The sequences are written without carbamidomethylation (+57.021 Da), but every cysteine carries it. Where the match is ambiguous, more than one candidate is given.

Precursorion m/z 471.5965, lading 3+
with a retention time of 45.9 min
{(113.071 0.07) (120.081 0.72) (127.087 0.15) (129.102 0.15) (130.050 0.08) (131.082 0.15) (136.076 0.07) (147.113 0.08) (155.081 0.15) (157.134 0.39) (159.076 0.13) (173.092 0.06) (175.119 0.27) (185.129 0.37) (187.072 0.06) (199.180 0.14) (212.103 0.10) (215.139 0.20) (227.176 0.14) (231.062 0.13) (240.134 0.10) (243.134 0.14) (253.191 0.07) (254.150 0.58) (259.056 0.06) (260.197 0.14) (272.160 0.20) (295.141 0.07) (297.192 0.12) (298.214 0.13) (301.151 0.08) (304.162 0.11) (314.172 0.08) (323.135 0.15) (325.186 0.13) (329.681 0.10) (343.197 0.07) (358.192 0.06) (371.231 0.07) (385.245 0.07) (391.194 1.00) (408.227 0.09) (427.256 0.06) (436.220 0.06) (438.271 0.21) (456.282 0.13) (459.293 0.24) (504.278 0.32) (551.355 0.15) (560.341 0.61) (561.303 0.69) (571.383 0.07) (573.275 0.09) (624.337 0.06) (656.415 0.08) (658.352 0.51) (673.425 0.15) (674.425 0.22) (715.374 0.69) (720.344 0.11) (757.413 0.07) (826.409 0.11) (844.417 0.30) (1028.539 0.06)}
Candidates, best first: {"GTLLALEGPGLSQ(deam)R": "99%"}
Molecular formula: C61H105N17O21
Precursor error: +0.4 ppm
Bonds covered: 12 of 13
Taxon: Homo sapiens
Neutral mass: 1411.768 Da
Residues whose order the peaks leave open: G1-T2
Ions assigned:
{(113.071 0.07)[unassigned] (120.081 0.72)[unassigned] (127.087 0.15)[internal GP-28] (129.102 0.15)[unassigned] (130.050 0.08)[unassigned] (131.082 0.15)[a2] (136.076 0.07)[unassigned] (147.113 0.08)[unassigned] (155.081 0.15)[internal GP] (157.134 0.39)[internal LA-28] (159.076 0.13)[b2] (173.092 0.06)[unassigned] (175.119 0.27)[y1] (185.129 0.37)[internal LA] (187.072 0.06)[internal EG] (199.180 0.14)[internal LL-28] (212.103 0.10)[internal GPG] (215.139 0.20)[internal TL] (227.176 0.14)[internal LL] (231.062 0.13)[unassigned] (240.134 0.10)[unassigned] (243.134 0.14)[internal LE] (253.191 0.07)[unassigned] (254.150 0.58)[b3-18] (259.056 0.06)[unassigned] (260.197 0.14)[unassigned] (272.160 0.20)[b3] (295.141 0.07)[unassigned] (297.192 0.12)[unassigned] (298.214 0.13)[internal LLA] (301.151 0.08)[unassigned] (304.162 0.11)[y2] (314.172 0.08)[internal ALE] (323.135 0.15)[unassigned] (325.186 0.13)[internal GPGL] (329.681 0.10)[y6^2+] (343.197 0.07)[unassigned] (358.192 0.06)[y7^2+] (371.231 0.07)[unassigned] (385.245 0.07)[b4] (391.194 1.00)[y3] (408.227 0.09)[unassigned] (427.256 0.06)[internal LALE] (436.220 0.06)[unassigned] (438.271 0.21)[b5-18] (456.282 0.13)[b5] (459.293 0.24)[unassigned] (504.278 0.32)[y4] (551.355 0.15)[b6-18] (560.341 0.61)[unassigned] (561.303 0.69)[y5] (571.383 0.07)[unassigned] (573.275 0.09)[unassigned] (624.337 0.06)[unassigned] (656.415 0.08)[unassigned] (658.352 0.51)[y6] (673.425 0.15)[unassigned] (674.425 0.22)[unassigned] (715.374 0.69)[y7] (720.344 0.11)[unassigned] (757.413 0.07)[unassigned] (826.409 0.11)[y8-18] (844.417 0.30)[y8] (1028.539 0.06)[y10]}

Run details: Source species: Homo sapiens. Proteolysis was carried out with trypsin. Method used for fragmentation: HCD.